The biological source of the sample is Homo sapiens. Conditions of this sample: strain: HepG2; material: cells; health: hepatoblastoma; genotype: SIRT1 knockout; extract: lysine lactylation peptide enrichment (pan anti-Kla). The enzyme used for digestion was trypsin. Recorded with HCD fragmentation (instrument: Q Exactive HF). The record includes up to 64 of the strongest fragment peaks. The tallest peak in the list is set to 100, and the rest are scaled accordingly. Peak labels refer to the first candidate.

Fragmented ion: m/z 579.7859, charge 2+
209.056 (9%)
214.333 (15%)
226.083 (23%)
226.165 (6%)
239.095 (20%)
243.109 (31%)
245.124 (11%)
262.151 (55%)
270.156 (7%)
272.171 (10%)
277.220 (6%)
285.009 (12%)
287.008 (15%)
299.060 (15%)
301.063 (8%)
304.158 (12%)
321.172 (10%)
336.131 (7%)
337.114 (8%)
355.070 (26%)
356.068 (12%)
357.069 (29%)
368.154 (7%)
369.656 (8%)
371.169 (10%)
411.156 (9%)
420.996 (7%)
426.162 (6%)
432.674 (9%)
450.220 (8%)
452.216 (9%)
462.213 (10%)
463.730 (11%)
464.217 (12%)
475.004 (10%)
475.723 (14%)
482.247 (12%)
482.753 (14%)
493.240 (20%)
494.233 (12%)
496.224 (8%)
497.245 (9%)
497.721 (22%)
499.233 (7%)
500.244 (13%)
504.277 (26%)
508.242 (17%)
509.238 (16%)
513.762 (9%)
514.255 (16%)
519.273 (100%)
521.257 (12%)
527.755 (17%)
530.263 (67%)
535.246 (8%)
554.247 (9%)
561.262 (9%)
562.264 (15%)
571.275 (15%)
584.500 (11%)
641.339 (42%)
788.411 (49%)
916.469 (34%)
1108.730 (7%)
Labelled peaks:
304.158	y2 +ER
504.277	y3 +K(lac)
641.339	y4 +H
321.172	y4^2+
788.411	y5 +F
916.469	y6 +Q
243.109	b2 +NQ
371.169	b3 +Q
450.220	y6-NH3^2+
513.762	y7-H2O^2+
514.255	y7-NH3^2+
226.083	b2-NH3
571.275	parent-NH3^2+
Peptide: NQQFHK(lac)ER, very likely
Modified residues: lactylation on K6 | Elemental formula: C49H75N17O16 | Precursor error: -0.5 ppm | Protein's organism: Homo sapiens | Measured neutral mass: 1157.557 Da | Order not shown by the fragments: N1-Q2, E7-R8